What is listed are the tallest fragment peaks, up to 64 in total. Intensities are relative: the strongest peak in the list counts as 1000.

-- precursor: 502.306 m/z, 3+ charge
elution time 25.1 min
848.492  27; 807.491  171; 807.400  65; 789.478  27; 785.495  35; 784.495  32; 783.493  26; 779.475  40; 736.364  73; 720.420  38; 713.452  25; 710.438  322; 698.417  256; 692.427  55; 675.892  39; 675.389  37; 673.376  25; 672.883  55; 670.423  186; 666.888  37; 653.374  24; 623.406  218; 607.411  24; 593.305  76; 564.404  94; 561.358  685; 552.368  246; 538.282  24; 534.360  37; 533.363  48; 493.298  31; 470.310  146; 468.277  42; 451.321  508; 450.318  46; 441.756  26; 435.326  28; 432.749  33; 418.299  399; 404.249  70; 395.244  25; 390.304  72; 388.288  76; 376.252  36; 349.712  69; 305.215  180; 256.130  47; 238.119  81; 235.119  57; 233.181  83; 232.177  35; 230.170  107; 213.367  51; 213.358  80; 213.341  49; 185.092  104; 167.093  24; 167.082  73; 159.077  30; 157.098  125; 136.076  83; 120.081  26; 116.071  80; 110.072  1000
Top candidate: (tmtpro)-LE(me)HPSATK(tmtpro)
Confidence: 0.90
Elemental formula: C55[13C]14H115N13[15N]4O19; Bond coverage: 7 of 7; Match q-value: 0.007; Species: Homo sapiens
Ion assignments: 110.072 (immonium H) | 561.358 (b2) | 451.321 (y1) | 418.299 (b1) | 710.438 (y4) | 698.417 (b3) | 552.368 (y2) | 623.406 (y3) | 670.423 (a3) | 305.215 (whole tag) | 807.491 (y5) | 157.098 (int PS-CO) | 185.092 (int PS) | 238.119 (int PSA-H2O) | 167.082 (int PS-H2O) | 390.304 (a1) | 404.249 (y5^2+) | 349.712 (b3^2+) | 235.119 (int HP) | 692.427 (y4-H2O) | 533.363 (a2) | 256.130 (int PSA) | 534.360 (y2-H2O) | 432.749 (b5-H2O^2+) | 159.077 (int SA) | 789.478 (y5-H2O) | 441.756 (b5^2+) | 395.244 (y5-H2O^2+)

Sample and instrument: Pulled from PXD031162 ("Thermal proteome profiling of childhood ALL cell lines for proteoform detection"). Organism(s): Homo sapiens. The digestion used trypsin. The fragmentation method was HCD, and the measurements were made on Q Exactive HF.